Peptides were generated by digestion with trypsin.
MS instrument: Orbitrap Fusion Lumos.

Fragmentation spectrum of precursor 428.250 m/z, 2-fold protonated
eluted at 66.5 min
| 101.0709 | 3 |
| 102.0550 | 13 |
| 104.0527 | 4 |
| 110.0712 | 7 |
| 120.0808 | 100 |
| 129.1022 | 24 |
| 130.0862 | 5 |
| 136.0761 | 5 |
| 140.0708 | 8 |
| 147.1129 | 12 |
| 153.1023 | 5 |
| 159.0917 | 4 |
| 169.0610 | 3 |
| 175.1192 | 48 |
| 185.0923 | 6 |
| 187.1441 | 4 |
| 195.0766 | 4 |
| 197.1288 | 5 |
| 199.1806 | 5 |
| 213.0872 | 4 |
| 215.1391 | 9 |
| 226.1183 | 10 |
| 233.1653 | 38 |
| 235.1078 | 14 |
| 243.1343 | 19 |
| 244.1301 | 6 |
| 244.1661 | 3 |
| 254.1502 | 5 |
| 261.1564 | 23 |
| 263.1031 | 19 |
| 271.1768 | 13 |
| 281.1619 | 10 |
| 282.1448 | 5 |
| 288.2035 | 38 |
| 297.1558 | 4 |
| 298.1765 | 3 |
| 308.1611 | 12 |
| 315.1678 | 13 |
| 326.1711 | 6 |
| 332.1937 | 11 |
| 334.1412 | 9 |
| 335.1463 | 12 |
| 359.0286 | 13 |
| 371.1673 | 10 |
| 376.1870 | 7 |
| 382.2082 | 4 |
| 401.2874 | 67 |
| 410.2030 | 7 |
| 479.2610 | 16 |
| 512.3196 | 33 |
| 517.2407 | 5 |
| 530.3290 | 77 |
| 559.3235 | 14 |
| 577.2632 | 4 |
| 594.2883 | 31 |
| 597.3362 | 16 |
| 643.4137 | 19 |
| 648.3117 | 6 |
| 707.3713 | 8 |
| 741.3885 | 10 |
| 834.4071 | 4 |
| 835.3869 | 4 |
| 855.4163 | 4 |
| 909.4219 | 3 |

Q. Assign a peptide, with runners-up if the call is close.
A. (-17.03)-QTIELLR, 99%

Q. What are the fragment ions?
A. immonium Q (101.07), immonium E (102.06), y1 (175.12), a2 (185.09), b2-18 (195.08), b2 (213.09), y2-17 (271.18), y2 (288.20), a3 (298.18), b3-18 (308.16), b3 (326.17), y3 (401.29), y4-18 (512.32), y4 (530.33), y5 (643.41)

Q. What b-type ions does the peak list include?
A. b2 and b3.

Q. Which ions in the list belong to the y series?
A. y1, y2, y3, y4 and y5.

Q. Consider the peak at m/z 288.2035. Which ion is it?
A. m/z 288.2035 is labelled y2, which refers to the last 2 residues (LR), charge 1+.

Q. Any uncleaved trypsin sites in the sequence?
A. No.